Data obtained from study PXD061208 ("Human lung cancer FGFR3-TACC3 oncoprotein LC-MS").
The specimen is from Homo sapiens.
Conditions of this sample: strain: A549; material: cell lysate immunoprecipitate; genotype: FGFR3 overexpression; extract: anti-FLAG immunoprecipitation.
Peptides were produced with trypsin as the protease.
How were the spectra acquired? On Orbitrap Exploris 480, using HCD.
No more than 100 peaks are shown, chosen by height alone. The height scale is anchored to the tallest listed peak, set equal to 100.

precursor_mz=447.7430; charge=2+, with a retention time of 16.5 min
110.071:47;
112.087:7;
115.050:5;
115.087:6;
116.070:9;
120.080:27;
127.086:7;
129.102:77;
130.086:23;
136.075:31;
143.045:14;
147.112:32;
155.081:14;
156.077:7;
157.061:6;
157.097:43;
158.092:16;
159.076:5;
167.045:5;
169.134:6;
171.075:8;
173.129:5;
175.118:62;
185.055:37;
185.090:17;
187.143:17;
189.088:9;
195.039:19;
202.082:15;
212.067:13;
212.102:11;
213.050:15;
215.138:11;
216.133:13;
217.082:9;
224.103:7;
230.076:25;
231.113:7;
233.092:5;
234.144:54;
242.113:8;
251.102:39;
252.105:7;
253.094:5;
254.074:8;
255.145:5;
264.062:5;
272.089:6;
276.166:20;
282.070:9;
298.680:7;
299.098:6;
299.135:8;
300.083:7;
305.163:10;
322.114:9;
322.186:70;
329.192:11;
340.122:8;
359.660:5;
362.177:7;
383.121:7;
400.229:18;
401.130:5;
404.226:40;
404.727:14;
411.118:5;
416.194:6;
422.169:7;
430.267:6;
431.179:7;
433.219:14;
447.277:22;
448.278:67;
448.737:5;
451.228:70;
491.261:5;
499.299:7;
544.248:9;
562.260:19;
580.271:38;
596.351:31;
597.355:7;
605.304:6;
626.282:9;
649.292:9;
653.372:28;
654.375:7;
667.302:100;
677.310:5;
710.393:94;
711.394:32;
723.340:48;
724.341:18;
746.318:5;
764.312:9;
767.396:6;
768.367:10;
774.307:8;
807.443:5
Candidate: SPGGPVAGPR
Chance of being right: 0.99
Competing matches: none found
Chemical formula: C38H63N13O12
Calculated monoisotopic mass: 893.4719 Da
Mass error: -0.5 ppm
Share of listed intensity explained: 27%
Bonds covered: 8 of 9
Protein's organism: Homo sapiens
Observed mass: 893.471 Da
Fragment matches: y1 175.118, y3 329.192, y4 400.229, y5 499.299, y6 596.351, y6 2+ 298.680, y7 653.372, y8 710.393, y9 807.443, y9 2+ 404.226, b2 185.090, b3 242.113, b4 299.135, y1-NH3 158.092, y2-NH3 255.145, b3-H2O 224.103, b8-H2O 605.304, a2 157.097, int. PGG 212.102, immonium R-NH3 112.087, y9 2+ 13C 404.727, y6 13C 597.355, y7 13C 654.375, y8 13C 711.394